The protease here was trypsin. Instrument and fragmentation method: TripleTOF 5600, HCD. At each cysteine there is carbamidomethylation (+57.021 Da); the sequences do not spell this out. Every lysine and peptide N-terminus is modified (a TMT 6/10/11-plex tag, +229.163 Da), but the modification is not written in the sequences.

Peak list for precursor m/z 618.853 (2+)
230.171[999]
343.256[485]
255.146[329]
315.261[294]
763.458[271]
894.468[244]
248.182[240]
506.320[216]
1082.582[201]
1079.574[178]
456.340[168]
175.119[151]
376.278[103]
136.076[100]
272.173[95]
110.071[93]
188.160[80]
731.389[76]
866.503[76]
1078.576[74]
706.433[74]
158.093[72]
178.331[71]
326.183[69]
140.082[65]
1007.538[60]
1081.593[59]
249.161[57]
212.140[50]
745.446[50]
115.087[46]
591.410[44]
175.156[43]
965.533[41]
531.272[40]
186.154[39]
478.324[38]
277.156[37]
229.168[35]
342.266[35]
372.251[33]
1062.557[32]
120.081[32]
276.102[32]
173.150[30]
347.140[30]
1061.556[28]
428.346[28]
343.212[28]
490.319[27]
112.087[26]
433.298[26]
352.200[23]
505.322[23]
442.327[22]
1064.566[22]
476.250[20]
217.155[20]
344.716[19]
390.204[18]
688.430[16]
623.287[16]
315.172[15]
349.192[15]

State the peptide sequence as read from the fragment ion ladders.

Precursor m/z = 618.853, charge = 2+, neutral mass = 1235.691 Da.

The y ladder begins at 19.018 (water plus a proton) and is read from the C-terminus:
y1 175.119: +156.101 = R
y2 272.173: +97.054 = P
y3 343.212: +71.039 = A
y5 531.272: +188.060 = a gap that fits G + M, or S + T (order open)
y7 731.389: +200.117 = a gap that fits L/I + S, or T + V (order open)
Subtract the last y ion from the whole peptide (MH+): 505.31 = a gap that fits L/I + Y, after taking off the terminal +229.16 (order open)

The b series is read from the N-terminus and starts from a proton (1.007):
b1 343.256: +342.249 = L/I with the terminal +229.16
b2 506.320: +163.064 = Y
b4 706.433: +200.113 = a gap that fits L/I + S, or T + V (order open)
b5 763.458: +57.025 = G
b7 965.533: +202.075 = a gap that fits A + M, or D + S (order open)
The last b ion falls 253.16 short of MH+ minus water, which corresponds to a gap that fits P + R (order open)

Across the two ladders, b 763.458 to the complement of y 343.212: 131.04 = M

Putting the steps together: LY[gap 200.113]GMAPR. This is not a full sequence. L is written for L/I.

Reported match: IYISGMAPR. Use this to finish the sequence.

200.113 Da is IS, whose residues add up to 200.116.
Total: 1235.690 Da calculated, 1235.691 Da from the precursor.

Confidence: 0.99
Labelled peaks: 112.087 is immonium R-NH3 | 136.076 is immonium Y | 158.093 is y1-NH3 | 175.119 is y1 | 230.171 is tag ion | 249.161 is YI-CO internal | 255.146 is y2-NH3 | 272.173 is y2 | 276.102 is SGM internal | 277.156 is YI internal | 315.261 is a1 | 326.183 is y3-NH3 | 343.212 is y3 | 343.256 is b1 | 347.140 is SGMA internal | 478.324 is a2 | 506.320 is b2 | 531.272 is y5 | 591.410 is a3 | 688.430 is b4-H2O | 706.433 is b4 | 731.389 is y7 | 745.446 is b5-H2O | 763.458 is b5 | 965.533 is b7